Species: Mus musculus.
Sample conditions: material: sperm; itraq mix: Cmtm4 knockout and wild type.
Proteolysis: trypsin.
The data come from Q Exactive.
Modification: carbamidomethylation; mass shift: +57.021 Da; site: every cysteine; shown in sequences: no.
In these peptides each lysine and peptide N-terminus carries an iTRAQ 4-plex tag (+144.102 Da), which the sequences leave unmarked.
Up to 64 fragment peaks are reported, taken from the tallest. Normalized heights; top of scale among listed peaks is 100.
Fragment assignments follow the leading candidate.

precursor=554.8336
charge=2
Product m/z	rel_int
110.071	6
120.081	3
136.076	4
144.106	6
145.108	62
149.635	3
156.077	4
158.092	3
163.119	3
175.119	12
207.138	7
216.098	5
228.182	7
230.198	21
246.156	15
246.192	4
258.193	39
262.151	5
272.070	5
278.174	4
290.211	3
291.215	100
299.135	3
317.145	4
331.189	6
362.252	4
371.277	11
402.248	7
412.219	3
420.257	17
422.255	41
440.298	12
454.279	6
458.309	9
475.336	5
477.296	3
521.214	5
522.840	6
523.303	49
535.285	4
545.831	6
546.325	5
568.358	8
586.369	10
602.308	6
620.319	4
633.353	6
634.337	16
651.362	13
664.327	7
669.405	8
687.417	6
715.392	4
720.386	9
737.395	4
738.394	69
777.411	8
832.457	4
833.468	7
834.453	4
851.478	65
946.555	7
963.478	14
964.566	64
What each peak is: y1 291.215, y2 422.255, y3 523.303, y4 651.362, y5 738.394, y6 851.478, b1 258.193, b2 371.277, b3 458.309, b4 586.369, b5 687.417, y4-H2O 633.353, y4-NH3 634.337, y5-H2O 720.386, y6-H2O 833.468, y6-NH3 834.453, b3-H2O 440.298, b4-H2O 568.358, b5-H2O 669.405, a1 230.198, p-H2O++ 545.831, p-NH3++ 546.325, int SQ 216.098, int SQT-H2O 299.135, int SQT 317.145, intact tag 145.108
Match: LLSQTMK
Confidence: 99%
Modifications: only the fixed ones | Elemental formula: C43[13C]6H89N11[15N]2O13S | Theoretical neutral mass: 1107.6566 Da | Precursor mass error: -3.5 ppm | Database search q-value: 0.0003 | From protein: Lipopolysaccharide-responsive and beige-like anchor protein (Lrba, Q9ESE1) | Taxon: Mus musculus | Observed mass: 1107.653 Da | Residues the ladder does not order: none